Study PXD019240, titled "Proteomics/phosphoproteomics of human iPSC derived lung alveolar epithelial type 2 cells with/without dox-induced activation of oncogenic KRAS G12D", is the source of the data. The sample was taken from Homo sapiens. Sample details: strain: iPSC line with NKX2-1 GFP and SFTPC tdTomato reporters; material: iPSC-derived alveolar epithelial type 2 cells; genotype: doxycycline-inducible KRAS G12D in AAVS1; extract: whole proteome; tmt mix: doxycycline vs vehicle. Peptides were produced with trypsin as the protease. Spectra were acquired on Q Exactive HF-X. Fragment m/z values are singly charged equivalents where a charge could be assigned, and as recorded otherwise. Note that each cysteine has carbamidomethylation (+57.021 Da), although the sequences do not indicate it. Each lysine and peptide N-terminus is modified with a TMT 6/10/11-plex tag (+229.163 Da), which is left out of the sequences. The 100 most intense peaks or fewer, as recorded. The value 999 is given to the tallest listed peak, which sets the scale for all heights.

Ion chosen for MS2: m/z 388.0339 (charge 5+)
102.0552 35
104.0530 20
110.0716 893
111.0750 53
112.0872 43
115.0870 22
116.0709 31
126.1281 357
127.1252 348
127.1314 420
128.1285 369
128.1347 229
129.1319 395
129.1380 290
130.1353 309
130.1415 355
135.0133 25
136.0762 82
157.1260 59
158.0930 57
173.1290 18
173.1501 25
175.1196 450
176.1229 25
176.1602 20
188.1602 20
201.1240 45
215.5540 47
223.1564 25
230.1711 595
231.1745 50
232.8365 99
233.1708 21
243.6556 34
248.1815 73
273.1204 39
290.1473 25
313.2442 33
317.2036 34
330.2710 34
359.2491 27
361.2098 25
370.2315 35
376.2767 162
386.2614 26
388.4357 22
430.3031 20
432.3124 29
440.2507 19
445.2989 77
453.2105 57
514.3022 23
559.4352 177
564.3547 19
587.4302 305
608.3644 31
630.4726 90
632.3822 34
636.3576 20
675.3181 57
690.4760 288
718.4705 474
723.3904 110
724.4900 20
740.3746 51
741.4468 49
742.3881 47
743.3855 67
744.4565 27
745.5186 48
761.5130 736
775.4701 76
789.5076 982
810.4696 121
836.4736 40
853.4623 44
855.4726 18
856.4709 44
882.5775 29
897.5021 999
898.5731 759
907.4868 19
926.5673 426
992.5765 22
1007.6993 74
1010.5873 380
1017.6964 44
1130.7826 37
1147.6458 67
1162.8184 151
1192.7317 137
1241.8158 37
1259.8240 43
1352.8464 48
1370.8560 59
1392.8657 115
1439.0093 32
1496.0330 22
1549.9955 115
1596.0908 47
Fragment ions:
* 104.0530 = immonium M
* 110.0716 = immonium H
* 111.0750 = immonium H isotope
* 112.0872 = immonium R-NH3
* 126.1281 = tag reporter
* 127.1252 = tag reporter
* 127.1314 = tag reporter
* 128.1285 = tag reporter
* 128.1347 = tag reporter
* 129.1319 = tag reporter
* 129.1380 = tag reporter
* 130.1353 = tag reporter
* 130.1415 = tag reporter
* 136.0762 = immonium Y
* 158.0930 = y1-NH3
* 173.1290 = internal-IS-CO
* 175.1196 = y1
* 176.1229 = y1 isotope
* 201.1240 = internal-IS
* 230.1711 = tag ion
* 231.1745 = tag ion isotope
* 273.1204 = y2-NH3
* 290.1473 = y2
* 440.2507 = y5-H2O++
* 445.2989 = internal-SK
* 453.2105 = y3
* 559.4352 = a1
* 587.4302 = b1
* 608.3644 = internal-SKY
* 636.3576 = internal-KYD
* 690.4760 = a2
* 718.4705 = b2
* 723.3904 = internal-SKYD
* 761.5130 = a3
* 789.5076 = b3
* 810.4696 = y4
* 897.5021 = y5
* 898.5731 = a4
* 926.5673 = b4
* 992.5765 = y6-H2O
* 1010.5873 = y6
* 1147.6458 = y7
Rank 1: KMAHISKYDR - 0.99
Formula: C78[13C]12H149N20[15N]3O21S; Calculated monoisotopic mass: 1935.1333 Da; Mass error: -0.1 ppm; Explained intensity: 81%; Cleavages seen: 9 of 9; Protein: DNA mismatch repair protein Msh6 (MSH6, P52701); Residues whose order the peaks leave open: none